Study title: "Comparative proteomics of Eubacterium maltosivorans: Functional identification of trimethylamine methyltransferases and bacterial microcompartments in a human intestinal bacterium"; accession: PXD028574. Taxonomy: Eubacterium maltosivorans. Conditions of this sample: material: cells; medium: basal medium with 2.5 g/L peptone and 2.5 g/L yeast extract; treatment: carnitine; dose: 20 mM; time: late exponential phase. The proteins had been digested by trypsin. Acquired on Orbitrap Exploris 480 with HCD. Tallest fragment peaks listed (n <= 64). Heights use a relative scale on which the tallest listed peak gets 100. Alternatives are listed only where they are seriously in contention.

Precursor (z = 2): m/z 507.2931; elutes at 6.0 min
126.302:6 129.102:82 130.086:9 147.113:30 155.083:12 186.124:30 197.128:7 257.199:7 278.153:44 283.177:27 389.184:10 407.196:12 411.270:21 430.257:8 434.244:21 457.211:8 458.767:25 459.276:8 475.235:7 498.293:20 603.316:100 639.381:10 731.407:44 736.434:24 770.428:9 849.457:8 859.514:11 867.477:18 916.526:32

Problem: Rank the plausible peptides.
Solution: PGKKPVEMK [high]

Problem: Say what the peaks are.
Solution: 603.32 -> y(5), 129.10 -> y(1)-H2O, 731.41 -> y(6), 278.15 -> y(2), 916.53 -> y(8), 186.12 -> internal GK, 147.11 -> y(1), 283.18 -> b(3), 458.77 -> y(8) 2+, 736.43 -> b(7), 434.24 -> b(8) 2+, 411.27 -> b(4), 498.29 -> prec-H2O 2+, 867.48 -> b(8), 155.08 -> b(2), 407.20 -> y(3), 859.51 -> y(7), 389.18 -> y(3)-H2O, 130.09 -> y(1)-NH3, 457.21 -> internal PVEM, 849.46 -> b(8)-H2O, 430.26 -> y(7) 2+, 197.13 -> internal PV, 257.20 -> internal KK